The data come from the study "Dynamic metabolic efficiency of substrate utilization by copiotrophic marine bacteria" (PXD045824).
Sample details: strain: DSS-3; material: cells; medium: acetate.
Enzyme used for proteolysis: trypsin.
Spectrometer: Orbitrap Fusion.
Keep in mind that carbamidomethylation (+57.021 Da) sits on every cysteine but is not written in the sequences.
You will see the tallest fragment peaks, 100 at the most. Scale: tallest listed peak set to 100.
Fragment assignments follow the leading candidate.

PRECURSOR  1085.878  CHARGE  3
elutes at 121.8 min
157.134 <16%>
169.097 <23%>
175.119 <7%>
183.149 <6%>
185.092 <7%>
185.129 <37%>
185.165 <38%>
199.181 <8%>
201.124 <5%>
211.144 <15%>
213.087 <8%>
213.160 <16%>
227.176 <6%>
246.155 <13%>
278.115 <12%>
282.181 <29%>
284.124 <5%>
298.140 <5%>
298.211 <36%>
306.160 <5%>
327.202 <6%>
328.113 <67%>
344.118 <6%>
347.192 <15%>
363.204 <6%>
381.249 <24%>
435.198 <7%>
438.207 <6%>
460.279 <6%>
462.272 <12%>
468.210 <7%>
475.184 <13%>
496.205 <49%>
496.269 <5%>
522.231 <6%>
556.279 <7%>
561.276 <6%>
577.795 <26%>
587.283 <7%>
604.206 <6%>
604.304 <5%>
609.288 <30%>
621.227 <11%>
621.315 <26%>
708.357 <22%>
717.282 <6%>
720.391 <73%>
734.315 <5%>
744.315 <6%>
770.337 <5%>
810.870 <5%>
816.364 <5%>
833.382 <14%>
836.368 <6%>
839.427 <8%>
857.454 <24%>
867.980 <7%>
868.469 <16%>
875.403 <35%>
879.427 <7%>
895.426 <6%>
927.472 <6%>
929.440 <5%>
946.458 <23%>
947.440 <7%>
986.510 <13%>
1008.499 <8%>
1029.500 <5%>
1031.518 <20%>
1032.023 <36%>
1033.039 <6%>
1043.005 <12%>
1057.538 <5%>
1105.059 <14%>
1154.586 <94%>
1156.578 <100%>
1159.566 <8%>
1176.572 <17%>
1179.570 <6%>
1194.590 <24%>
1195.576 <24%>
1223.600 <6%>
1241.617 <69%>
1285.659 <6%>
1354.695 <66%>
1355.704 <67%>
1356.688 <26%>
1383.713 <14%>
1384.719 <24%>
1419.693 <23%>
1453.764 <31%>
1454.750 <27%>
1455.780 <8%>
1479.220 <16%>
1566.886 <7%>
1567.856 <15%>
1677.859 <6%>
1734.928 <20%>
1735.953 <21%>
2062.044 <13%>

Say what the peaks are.
- y3 +AEK, 347.192
- y4 +L, 460.279
- y6 +PY, 720.391
- y7 +H, 857.454
- y8 +E, 986.510
- y9 +A, 1057.538
- y10 +P, 1154.586
- y10^2, 577.795
- y11 +S, 1241.617
- y11^2, 621.315
- y12 +L, 1354.695
- y13 +V, 1453.764
- y16 +PAL, 1734.928
- y16^2, 867.980
- y19 +PDD, 2062.044
- y19^2, 1031.518
- y20^2 +F, 1105.059
- b2 +VI, 213.160
- b4 +GG, 327.202
- b6 +YN, 604.304
- b9 +GGD, 833.382
- b10 +I, 946.458
- b12 +TF, 1194.590
- y7-18, 839.427
- y11-18, 1223.600
- b6-17, 587.283
- b9-17, 816.364
- b10-17, 929.440
- b11-18, 1029.500
- b12-18, 1176.572
- a2, 185.165
- internal GGY, 278.115
- internal PAL, 282.181
- internal DPA, 284.124
- internal PAE, 298.140
- internal PDD, 328.113
- internal NGGD, 344.118
- internal PALV, 381.249
- internal PAEH, 435.198
- internal FPDD, 475.184
- internal PDDPA, 496.205
- internal PDDPAL, 609.288
- y19^2 isotope, 1032.023
- y12 isotope, 1355.704

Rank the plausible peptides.
VIGGYNGGDITFPDDPALVLSPAEHPYLAEK
Reliability: 99%
Not ruled out: -

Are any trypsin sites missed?
Zero.

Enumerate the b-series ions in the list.
b2, b4, b6, b9, b10 and b12.

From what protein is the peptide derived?
Peptidase T (pepT, Q5LLU1, Ruegeria pomeroyi), residues 97 to 127.

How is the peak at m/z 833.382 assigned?
m/z 833.382 corresponds to b9, i.e. the first 9 residues (VIGGYNGGD), charge 1+.